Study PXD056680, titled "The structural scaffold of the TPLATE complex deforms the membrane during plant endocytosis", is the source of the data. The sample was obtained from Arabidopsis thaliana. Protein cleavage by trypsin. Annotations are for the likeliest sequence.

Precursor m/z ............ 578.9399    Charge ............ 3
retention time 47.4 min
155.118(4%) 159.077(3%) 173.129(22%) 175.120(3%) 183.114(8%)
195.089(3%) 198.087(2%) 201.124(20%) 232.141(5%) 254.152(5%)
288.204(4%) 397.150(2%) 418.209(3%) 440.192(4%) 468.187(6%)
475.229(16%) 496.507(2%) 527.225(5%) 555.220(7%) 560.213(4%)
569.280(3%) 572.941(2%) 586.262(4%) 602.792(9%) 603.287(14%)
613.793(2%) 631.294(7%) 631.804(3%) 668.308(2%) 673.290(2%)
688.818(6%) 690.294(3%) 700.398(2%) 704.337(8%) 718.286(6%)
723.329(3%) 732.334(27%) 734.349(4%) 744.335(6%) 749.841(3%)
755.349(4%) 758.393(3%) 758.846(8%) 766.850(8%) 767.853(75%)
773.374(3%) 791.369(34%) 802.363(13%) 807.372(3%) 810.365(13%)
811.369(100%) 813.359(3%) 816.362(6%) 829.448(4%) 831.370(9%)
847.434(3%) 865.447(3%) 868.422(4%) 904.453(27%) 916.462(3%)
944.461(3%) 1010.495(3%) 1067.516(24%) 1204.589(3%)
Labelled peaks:
175.12: y1 +R
232.14: y2 +G
418.21: y3 +E(+57.02)
475.23: y4 +G
603.29: y5 +Q
704.34: y6 +T
791.37: y7 +S
904.45: y8 +I
1067.52: y9 +Y
1204.59: y10 +H
602.79: y10++
688.82: y12++ +DG
732.33: y13++ +S
767.85: y14++ +A
811.37: y15++ +S
201.12: b2 +LS
668.31: b7
831.37: b8 +Y
944.46: b9 +I
586.26: y5-NH3
723.33: y13-H2O++
758.85: y14-H2O++
802.36: y15-H2O++
183.11: b2-H2O
254.15: b3-H2O
813.36: b8-H2O
173.13: a2
916.46: a9
572.94: precursor-H2O+++
159.08: int SA
195.09: int GH
397.15: int SDGH
Match: LSASDGHYISTQGE(+57.02)GR
P(correct): 90%
Close rivals: none
PTMs: carbamidomethylation on E14
Calculated mass: 1733.7969 Da
Error: +0.6 ppm
Explained intensity: 78%
Cleavages seen: 14 of 15
Order not fixed by the main ion series: D5-G6